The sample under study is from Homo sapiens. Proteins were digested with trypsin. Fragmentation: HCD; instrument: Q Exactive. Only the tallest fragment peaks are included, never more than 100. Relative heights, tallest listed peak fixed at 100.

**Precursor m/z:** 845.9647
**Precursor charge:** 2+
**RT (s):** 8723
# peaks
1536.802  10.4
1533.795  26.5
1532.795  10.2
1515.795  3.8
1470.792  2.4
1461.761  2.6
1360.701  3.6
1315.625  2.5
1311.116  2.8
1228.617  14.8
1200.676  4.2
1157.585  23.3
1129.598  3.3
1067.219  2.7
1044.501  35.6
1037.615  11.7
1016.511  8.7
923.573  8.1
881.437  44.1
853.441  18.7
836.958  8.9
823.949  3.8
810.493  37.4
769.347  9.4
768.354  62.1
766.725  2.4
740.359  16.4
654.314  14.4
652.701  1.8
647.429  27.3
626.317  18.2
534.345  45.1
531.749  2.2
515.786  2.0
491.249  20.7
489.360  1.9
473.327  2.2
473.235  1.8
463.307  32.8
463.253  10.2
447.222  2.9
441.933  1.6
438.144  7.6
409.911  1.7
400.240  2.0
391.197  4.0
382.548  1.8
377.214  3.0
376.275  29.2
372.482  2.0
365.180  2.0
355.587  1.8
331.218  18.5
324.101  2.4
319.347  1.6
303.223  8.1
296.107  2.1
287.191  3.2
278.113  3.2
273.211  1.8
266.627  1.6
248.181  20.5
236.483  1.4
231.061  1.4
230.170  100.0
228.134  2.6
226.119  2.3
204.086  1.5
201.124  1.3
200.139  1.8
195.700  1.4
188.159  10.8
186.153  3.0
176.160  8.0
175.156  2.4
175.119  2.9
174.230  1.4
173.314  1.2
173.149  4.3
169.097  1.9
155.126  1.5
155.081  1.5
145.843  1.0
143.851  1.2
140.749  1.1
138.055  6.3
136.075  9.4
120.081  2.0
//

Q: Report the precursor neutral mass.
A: First m/z − 1.00728, then × 2: 1689.915 Da.

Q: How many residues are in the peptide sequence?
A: A total of 10 residues.

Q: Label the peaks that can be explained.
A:
376.28 y1 +K(+229.16)
463.31 y2 +S
534.35 y3 +A
647.43 y4 +L
810.49 y5 +Y
923.57 y6 +I
1037.62 y7 +N
1200.68 y8 +Y
1360.70 y9 +C(+57.02)
331.22 b1 +(+229.16)-T
491.25 b2 +C(+57.02)
654.31 b3 +Y
768.35 b4 +N
881.44 b5 +I
1044.50 b6 +Y
1157.59 b7 +L
1228.62 b8 +A
473.24 b2-H2O
303.22 a1
463.25 a2
626.32 a3
740.36 a4
853.44 a5
1016.51 a6
836.96 prec-H2O++
200.14 NI-CO internal
228.13 NI internal
278.11 YN internal
296.11 C(+57.02)Y-CO internal
324.10 C(+57.02)Y internal
391.20 YNI internal
438.14 C(+57.02)YN internal
136.08 immonium Y
230.17 whole tag

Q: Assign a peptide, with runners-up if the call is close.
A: (+229.16)-TC(+57.02)YNIYLASK(+229.16)
Estimated confidence: 99%

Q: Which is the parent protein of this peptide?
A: Brefeldin A-inhibited guanine nucleotide-exchange protein 1 (ARFGEF1, Q9Y6D6), residues 177 to 186; the same sequence is also encoded elsewhere (other genes: 1).